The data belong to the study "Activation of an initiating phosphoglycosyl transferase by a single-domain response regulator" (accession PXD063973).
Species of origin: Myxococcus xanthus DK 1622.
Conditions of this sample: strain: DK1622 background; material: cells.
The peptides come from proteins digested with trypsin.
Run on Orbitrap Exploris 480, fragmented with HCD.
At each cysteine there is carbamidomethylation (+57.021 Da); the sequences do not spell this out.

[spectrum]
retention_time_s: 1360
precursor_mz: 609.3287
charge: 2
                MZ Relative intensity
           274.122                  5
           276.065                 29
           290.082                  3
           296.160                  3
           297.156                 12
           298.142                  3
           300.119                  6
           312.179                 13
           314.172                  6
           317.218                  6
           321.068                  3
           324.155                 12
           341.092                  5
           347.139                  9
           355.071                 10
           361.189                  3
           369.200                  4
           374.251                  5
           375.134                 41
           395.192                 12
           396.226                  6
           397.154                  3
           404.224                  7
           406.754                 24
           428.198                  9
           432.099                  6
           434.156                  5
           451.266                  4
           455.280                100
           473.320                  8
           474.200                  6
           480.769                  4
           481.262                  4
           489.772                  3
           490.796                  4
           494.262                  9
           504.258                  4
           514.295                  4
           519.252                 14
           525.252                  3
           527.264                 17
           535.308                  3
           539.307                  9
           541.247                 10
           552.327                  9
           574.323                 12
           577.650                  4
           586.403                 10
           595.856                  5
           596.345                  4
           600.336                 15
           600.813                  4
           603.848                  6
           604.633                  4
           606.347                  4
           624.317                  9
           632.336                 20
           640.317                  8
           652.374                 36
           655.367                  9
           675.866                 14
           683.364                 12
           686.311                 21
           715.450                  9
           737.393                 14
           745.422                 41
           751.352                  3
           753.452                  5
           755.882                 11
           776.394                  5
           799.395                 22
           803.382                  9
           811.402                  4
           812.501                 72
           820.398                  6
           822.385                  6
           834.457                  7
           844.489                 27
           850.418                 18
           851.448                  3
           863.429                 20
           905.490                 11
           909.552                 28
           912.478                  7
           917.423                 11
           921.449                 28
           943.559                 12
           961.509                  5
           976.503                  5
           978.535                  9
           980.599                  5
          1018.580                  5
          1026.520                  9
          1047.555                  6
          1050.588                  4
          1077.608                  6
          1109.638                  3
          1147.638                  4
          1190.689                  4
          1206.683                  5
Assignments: 317.218 = y3 +GIK, 776.394 = y8, 863.429 = y9 +S, 976.503 = y10 +I, 1047.555 = y11 +A, 600.813 = precursor-NH3++
Top hit: GIAISSSMGPGIK - 40%; another sequence or form - 60%
Observed mass: 1216.643 Da